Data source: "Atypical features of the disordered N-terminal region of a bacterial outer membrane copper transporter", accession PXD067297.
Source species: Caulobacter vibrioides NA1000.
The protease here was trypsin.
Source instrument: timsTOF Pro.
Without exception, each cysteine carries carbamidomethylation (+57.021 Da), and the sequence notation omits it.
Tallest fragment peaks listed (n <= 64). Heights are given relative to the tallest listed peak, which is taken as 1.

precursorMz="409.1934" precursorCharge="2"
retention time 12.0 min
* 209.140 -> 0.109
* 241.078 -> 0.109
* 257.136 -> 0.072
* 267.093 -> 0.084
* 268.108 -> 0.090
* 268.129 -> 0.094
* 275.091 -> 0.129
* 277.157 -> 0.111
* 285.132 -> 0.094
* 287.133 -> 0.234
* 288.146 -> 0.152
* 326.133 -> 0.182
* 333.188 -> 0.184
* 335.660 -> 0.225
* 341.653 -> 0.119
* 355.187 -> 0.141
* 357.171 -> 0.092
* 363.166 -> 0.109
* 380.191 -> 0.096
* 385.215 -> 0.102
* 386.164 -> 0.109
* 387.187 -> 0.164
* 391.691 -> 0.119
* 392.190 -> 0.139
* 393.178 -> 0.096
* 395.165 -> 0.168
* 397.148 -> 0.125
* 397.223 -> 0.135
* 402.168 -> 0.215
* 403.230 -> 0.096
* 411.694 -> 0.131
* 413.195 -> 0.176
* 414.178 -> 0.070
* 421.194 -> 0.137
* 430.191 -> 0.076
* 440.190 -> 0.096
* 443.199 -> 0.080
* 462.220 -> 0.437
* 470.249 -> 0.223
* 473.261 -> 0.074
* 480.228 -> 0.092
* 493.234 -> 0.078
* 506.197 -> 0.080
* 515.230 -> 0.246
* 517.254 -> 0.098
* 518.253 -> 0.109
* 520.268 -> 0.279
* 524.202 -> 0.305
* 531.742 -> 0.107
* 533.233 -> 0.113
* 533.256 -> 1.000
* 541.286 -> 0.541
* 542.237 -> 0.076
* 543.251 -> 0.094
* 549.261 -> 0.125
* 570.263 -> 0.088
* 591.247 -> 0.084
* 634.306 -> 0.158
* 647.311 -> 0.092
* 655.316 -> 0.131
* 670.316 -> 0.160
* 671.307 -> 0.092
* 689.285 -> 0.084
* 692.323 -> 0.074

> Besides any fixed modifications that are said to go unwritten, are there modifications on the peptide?
Nope.

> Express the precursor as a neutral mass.
Taking the proton mass 1.00728 off the m/z and then multiplying by 2 gives 816.372 Da.

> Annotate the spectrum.
- b2, 285.132
- y6++, 335.660
- y3-H2O, 387.187
- internal-HAGE, 395.165
- b4, 413.195
- y4, 462.220
- y5, 533.256
- b5, 542.237
- y6, 670.316

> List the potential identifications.
FHAGEEK
Estimated confidence: 98%
Close rivals: none

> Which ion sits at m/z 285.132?
The peak at m/z 285.132 comes from b2, that is, the first 2 residues (FH), charge 1+.

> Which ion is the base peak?
The signal at m/z 533.256 corresponds to y5, namely the last 5 residues (AGEEK), charge 1+.

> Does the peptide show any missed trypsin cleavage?
It has none.